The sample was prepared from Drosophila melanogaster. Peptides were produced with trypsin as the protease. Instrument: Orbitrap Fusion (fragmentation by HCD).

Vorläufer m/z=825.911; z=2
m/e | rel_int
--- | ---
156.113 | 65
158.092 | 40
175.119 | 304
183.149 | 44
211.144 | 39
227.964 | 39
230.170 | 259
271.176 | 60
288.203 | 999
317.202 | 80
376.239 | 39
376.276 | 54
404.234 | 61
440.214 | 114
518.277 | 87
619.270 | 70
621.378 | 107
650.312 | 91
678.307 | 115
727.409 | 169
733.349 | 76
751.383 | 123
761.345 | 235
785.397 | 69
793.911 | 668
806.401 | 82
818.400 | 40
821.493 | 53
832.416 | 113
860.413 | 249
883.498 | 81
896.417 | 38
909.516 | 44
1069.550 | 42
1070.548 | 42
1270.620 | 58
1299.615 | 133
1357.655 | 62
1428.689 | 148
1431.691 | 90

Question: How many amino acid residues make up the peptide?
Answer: It has 12 residues.

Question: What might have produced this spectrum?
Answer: [+229.1629]-SSNC[+57.0215]M[+15.9949]VPINDIR
Certainty: almost certain

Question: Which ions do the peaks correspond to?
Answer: [(175.12, "y1"), (288.20, "y2"), (727.41, "y6"), (317.20, "b1"), (404.23, "b2"), (518.28, "b3"), (678.31, "b4"), (158.09, "y1-NH3"), (271.18, "y2-NH3"), (909.52, "y8-CH4SO"), (1069.55, "y9-CH4SO"), (1270.62, "y11-CH4SO"), (761.35, "b5-CH4SO"), (860.41, "b6-CH4SO"), (1070.55, "b8-CH4SO"), (1299.62, "b10-CH4SO"), (376.24, "a2"), (650.31, "a4"), (793.91, "precursor-CH4SO²⁺"), (440.21, "PIND internal"), (230.17, "whole tag")]

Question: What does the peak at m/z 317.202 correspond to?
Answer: m/z 317.202 is identified as b1, representing the first residue (S), charge 1+.